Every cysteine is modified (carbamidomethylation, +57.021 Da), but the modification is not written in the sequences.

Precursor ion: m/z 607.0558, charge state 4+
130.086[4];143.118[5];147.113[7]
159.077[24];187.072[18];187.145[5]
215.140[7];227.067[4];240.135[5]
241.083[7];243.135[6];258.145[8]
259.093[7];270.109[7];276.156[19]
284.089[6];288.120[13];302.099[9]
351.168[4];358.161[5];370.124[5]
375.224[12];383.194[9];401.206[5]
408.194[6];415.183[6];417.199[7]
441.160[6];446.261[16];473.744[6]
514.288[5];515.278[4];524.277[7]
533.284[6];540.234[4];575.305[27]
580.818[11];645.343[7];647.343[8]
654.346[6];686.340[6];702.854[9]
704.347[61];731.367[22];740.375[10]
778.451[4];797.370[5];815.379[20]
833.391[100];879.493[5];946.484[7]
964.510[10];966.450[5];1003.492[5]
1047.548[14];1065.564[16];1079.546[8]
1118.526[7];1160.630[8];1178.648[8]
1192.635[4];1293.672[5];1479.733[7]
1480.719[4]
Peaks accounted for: 147.11 y1, 276.16 y2, 375.22 y3, 446.26 y4, 575.31 y5, 704.35 y6, 833.39 y7, 417.20 y7^2, 946.48 y8, 473.74 y8^2, 1003.49 y9, 1118.53 y10, 187.07 b2, 288.12 b3, 401.21 b4, 514.29 b5, 964.51 b9, 1065.56 b10, 533.28 b10^2, 1178.65 b11, 654.35 b12^2, 1479.73 b14, 740.38 b14^2, 130.09 y1-NH3, 258.15 y2-H2O, 686.34 y6-H2O, 815.38 y7-H2O, 408.19 y7-H2O^2, 270.11 b3-H2O, 383.19 b4-H2O, 1047.55 b10-H2O, 524.28 b10-H2O^2, 1160.63 b11-H2O, 580.82 b11-H2O^2, 645.34 b12-H2O^2, 702.85 b13-H2O^2, 731.37 b14-H2O^2, 159.08 a2, 187.15 int. TL-CO, 215.14 int. TL, 241.08 int. EE-H2O, 243.14 int. LE, 259.09 int. EE, 284.09 int. EDG-H2O, 302.10 int. EDG, 358.16 int. LED, 415.18 int. LEDG
Best candidate: DATLLIHEATLEDGLEEEAVEK - 0.99
PTMs: none
Elemental formula: C104H169N25O41
Precursor error: +1.4 ppm
Intensity explained: 88%
Backbone bonds with an ion: 17 of 21
Organism: Homo sapiens
Order not shown by the fragments: D1-A2, I6-A9

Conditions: organism=Homo sapiens. The sample was digested using trypsin. Tandem mass spectra were obtained by HCD.